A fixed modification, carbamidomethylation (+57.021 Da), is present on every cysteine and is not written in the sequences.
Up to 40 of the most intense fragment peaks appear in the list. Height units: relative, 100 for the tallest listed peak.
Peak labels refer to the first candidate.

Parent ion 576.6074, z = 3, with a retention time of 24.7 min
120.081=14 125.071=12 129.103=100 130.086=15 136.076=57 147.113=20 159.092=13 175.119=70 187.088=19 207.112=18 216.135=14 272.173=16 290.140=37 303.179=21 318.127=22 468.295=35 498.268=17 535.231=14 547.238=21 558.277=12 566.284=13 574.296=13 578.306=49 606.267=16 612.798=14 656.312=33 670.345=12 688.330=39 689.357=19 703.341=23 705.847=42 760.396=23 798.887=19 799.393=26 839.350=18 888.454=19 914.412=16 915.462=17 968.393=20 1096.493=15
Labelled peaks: imm Y at 136.076, imm W at 159.092, y1 at 175.119, y3 at 303.179, b2 at 318.127, y10²⁺ at 612.798, y11²⁺ at 656.312, y12²⁺ at 705.847, y13²⁺ at 798.887, y13²⁺ 13C at 799.393, y7 at 839.350, y8 at 968.393, y9 at 1096.493
Possible identities:
- MWVSKKEYEEDGAR | 0.99
PTMs: none | Matched intensity: 37% | Bonds covered: 9 of 13 | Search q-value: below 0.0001 | Source protein: Alpha-centractin (ACTR1A, P61163) | Precursor neutral mass: 1726.800 Da

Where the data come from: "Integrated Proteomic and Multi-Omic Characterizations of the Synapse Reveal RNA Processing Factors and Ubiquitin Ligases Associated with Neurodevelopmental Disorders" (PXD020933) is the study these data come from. Species listed for the study: Homo sapiens and Mus musculus. The study maps the composition of the excitatory synapse by proteomics of postsynaptic density (PSD) preparations from human iPSC-derived induced neurons and third-trimester fetal human cortex. It also maps the interactors of the neurodevelopmental disorder proteins CUL3 and DDX3X by immunoprecipitation from adult mouse cortex, with IgG as control. Recorded for this sample: strain: hiPSC-derived induced neurons; material: induced neurons; time: 3 weeks; extract: postsynaptic density fraction. The digestion used trypsin. Instrument and fragmentation method: Q Exactive, HCD.